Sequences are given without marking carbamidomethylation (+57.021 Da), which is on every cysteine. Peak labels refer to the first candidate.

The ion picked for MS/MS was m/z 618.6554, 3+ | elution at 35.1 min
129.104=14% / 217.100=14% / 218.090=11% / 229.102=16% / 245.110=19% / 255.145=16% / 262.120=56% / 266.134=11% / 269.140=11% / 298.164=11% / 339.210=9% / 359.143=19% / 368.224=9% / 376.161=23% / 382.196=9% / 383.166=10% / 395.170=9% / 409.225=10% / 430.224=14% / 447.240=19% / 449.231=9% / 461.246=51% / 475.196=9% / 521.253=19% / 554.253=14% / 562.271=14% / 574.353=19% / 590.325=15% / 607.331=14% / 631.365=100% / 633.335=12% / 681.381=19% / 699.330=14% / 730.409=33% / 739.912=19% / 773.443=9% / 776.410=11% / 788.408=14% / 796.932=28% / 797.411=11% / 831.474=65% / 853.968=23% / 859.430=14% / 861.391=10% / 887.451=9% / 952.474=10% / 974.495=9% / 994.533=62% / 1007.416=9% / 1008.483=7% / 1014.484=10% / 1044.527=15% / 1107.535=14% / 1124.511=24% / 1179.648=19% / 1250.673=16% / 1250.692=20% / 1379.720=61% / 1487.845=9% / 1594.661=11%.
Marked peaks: y4 = 461.25 | y7 = 730.41 | y8 = 831.47 | y9 = 994.53 | y11 = 1179.65 | y11²⁺ = 590.33 | y12 = 1250.69 | y13 = 1379.72 | y14²⁺ = 739.91 | y15²⁺ = 796.93 | b2 = 262.12 | b3 = 376.16 | y15-NH3²⁺ = 788.41 | b10-NH3²⁺ = 554.25
Plausible peptides: {"FNNVEAGKYTVGLGQTR": "99%"}
Theoretical neutral mass: 1852.9432 Da; Share of listed intensity explained: 41%; Bonds covered: 9 of 16; Protein match: Hydroxymethylglutaryl-CoA synthase, mitochondrial (Hmgcs2, P54869); Position in protein: 76-92; Taxon: Mus musculus; Precursor neutral mass: 1852.944 Da; Residues whose order the peaks leave open: F1-N2, G7-K8, V11-L13, G14-R17

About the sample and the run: The sample was prepared from Mus musculus. Proteins were cut into peptides with trypsin. Spectra from TripleTOF 5600.